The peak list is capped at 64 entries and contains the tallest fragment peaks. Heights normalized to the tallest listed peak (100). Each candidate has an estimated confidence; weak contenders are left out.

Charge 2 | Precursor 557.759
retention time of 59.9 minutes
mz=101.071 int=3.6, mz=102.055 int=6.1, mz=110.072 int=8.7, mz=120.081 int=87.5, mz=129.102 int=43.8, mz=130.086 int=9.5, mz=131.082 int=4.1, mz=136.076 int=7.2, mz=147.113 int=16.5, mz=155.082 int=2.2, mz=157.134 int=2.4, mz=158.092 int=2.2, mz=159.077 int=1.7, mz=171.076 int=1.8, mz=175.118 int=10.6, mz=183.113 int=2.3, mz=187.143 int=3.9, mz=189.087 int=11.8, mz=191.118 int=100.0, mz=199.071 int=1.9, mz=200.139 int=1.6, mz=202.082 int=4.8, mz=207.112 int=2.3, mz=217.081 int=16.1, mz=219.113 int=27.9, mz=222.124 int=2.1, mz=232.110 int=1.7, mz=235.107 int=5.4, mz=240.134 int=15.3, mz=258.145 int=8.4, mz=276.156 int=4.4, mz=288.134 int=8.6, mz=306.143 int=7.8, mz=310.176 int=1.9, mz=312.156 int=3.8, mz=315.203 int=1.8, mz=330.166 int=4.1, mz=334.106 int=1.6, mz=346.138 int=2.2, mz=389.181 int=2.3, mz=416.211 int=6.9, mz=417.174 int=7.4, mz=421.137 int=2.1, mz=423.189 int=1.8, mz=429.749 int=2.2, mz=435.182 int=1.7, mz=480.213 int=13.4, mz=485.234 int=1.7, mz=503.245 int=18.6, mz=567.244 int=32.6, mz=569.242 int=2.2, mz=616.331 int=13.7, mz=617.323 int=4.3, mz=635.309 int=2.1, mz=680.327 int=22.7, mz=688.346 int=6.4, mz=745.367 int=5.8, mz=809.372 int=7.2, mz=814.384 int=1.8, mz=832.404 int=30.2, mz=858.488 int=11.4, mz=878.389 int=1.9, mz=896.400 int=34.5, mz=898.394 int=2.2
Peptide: AFSEISGM(ox)EK - 99%
Formula: C47H75N11O18S; Bonds covered: 8 of 9; Protein match: Kinesin-like protein KIF15 (KIF15, Q9NS87)
Fragment ions:
m/z 191.12: a2
m/z 120.08: F immonium
m/z 129.10: y1-H2O
m/z 896.40: y8
m/z 567.24: y5
m/z 832.40: y8-CH4SO
m/z 219.11: b2
m/z 680.33: y6
m/z 503.25: y5-CH4SO
m/z 147.11: y1
m/z 217.08: internal SE
m/z 616.33: y6-CH4SO
m/z 480.21: y4
m/z 189.09: internal SE-CO
m/z 130.09: y1-NH3
m/z 288.13: b3-H2O
m/z 258.15: y2-H2O
m/z 306.14: b3
m/z 417.17: b4-H2O
m/z 809.37: y7
m/z 416.21: y4-CH4SO
m/z 102.06: E immonium
m/z 745.37: y7-CH4SO
m/z 235.11: internal FS
m/z 276.16: y2
m/z 330.17: internal SEI
m/z 312.16: internal SEI-H2O
m/z 207.11: internal FS-CO
m/z 421.14: internal SGM(ox)E
m/z 635.31: b6
m/z 878.39: y8-H2O
m/z 199.07: internal SE-H2O
m/z 423.19: y3
m/z 435.18: b4
m/z 334.11: internal GM(ox)E

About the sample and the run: The sample comes from Homo sapiens. Conditions of this sample: strain: primary erythroid progenitor (CFU-E) cells; material: whole cell lysate; clinical group: healthy donor; treatment: unstimulated, growth factor deprived; method: label-free LC-MS/MS, Q Exactive. Protease used: trypsin. Fragmentation type: HCD.